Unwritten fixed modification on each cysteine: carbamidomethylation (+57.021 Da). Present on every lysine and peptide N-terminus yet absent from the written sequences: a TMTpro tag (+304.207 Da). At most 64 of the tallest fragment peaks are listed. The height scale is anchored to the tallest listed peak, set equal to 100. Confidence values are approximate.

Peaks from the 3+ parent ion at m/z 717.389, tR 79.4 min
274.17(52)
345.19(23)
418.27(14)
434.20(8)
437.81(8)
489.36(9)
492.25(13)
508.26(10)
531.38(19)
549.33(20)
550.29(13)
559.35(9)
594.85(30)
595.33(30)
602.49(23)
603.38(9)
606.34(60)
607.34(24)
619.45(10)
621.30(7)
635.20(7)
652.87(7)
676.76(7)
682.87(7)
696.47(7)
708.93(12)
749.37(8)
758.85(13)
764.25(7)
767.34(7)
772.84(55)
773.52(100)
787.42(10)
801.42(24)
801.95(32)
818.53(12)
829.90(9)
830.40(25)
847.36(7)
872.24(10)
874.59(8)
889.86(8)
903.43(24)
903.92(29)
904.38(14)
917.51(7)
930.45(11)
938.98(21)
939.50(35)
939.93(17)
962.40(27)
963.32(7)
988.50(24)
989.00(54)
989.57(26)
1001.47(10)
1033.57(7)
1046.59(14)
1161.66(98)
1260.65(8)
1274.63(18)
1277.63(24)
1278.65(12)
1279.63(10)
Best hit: LIAGSGADQADQLGGFAVR, probability 99%
PTMs: only the fixed ones; Molecular formula: C87[13C]7H153N25[15N]2O30; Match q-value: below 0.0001; From protein: Glycosyl transferase, family 2 (KY5_3198c, A0A291Q9L9); Residues: 891-909
Matched peaks:
274.17,y2
345.19,y3
418.27,b1
437.81,b7^2+
492.25,y4
508.26,y10-H2O^2+
531.38,b2
549.33,y5
559.35,b9^2+
594.85,b10^2+
602.49,b3
603.38,b3 isotope
606.34,y6
607.34,y6 isotope
772.84,b13^2+
801.42,b14^2+ or y17-H2O^2+
829.90,b15^2+
847.36,y8
874.59,b7
903.43,b16^2+
938.98,b17^2+
962.40,y9
963.32,y9 isotope
989.00,b18^2+
989.57,b8
1033.57,y10
1161.66,y11

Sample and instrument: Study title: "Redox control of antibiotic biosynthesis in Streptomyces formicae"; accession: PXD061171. Species: Streptomyces formicae. Recorded for this sample: material: whole-cell biomass; medium: SFM agar; time: 5 days growth. Digestion was done with trypsin. Recorded with CID fragmentation (instrument: Orbitrap Eclipse). MS2 resolution: low (0.5 m/z tolerance).